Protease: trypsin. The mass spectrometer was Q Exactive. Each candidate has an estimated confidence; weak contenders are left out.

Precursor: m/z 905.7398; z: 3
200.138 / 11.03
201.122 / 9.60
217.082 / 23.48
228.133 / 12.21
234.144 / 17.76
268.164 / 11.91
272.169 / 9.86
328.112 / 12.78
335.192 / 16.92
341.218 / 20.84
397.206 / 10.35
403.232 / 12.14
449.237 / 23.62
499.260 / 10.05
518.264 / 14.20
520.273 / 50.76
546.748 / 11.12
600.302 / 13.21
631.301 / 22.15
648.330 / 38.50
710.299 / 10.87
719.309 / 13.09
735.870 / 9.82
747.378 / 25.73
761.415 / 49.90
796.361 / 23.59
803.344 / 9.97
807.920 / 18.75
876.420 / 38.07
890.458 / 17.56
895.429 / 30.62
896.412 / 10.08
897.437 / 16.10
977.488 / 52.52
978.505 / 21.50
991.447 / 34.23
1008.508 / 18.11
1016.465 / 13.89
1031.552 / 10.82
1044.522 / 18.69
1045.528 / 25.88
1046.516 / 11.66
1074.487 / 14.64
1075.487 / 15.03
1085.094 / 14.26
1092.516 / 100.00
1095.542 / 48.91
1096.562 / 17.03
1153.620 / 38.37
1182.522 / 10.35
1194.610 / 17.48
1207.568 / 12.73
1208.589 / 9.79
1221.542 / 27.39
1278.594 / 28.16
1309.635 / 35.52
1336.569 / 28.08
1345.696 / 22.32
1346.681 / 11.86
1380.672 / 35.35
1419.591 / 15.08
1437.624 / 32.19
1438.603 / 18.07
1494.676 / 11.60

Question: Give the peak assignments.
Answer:
217.08	int(DT)
234.14	y2
335.19	y3
449.24	y4
499.26	b4
520.27	y5
546.75	b9++
631.30	y6-NH3
648.33	y6
710.30	b12-H2O++
719.31	b12++
747.38	b6
761.42	y7
803.34	b13-H2O++
876.42	b7
890.46	y8
977.49	y9
991.45	b8
1074.49	b9-H2O
1075.49	b9-H2O M+1
1221.54	b10
1278.59	y11
1336.57	b11
1419.59	b12-H2O
1437.62	b12
1494.68	y13

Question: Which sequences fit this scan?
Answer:
1. LRNDTFEDTEDTWDSELQANTSK 99%

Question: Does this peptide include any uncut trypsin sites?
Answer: Cleavage did not occur after R2; the total is 1.

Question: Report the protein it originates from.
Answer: Very large A-kinase anchor protein (CRYBG3, Q68DQ2, Homo sapiens), residues 1320 to 1342.